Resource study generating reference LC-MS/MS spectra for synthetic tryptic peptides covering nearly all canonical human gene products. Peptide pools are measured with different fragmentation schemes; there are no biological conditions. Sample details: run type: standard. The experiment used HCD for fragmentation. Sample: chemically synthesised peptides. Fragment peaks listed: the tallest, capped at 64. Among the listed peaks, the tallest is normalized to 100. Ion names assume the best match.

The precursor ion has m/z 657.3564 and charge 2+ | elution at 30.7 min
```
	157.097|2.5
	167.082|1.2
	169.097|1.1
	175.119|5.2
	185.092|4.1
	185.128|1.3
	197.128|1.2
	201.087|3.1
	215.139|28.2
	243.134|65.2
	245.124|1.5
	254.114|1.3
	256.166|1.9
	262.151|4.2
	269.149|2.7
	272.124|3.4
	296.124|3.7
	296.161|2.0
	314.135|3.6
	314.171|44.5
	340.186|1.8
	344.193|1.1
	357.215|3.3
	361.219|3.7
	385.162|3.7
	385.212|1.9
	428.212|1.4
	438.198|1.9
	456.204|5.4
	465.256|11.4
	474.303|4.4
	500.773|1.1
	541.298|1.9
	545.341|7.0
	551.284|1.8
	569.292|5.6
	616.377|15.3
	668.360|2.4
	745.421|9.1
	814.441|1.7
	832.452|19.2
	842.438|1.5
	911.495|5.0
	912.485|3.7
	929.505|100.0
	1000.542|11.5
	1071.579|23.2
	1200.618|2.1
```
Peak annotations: {"175.119": "y1", "262.151": "y2", "361.219": "y3", "474.303": "y4", "545.341": "y5", "616.377": "y6", "745.421": "y7", "832.452": "y8", "929.505": "y9", "465.256": "y9++", "1000.542": "y10", "500.773": "y10++", "1071.579": "y11", "1200.618": "y12", "243.134": "b2", "314.171": "b3", "385.212": "b4", "569.292": "b6", "245.124": "y2-NH3", "344.193": "y3-NH3", "814.441": "y8-H2O", "911.495": "y9-H2O", "912.485": "y9-NH3", "296.161": "b3-H2O", "551.284": "b6-H2O", "215.139": "a2", "357.215": "a4", "541.298": "a6", "157.097": "internal PS-CO", "167.082": "internal PS-H2O", "169.097": "internal AP", "185.092": "internal PS", "185.128": "internal AL", "201.087": "internal EA", "254.114": "internal EAA-H2O", "256.166": "internal AAL", "272.124": "internal EAA", "296.124": "internal PSE-H2O", "314.135": "internal PSE"}
What it could be:
#1 LEAAPSEAALVSR	99%
Formula: C56H96N16O20 | Cleavages seen: 12 of 12 | Observed mass: 1312.698 Da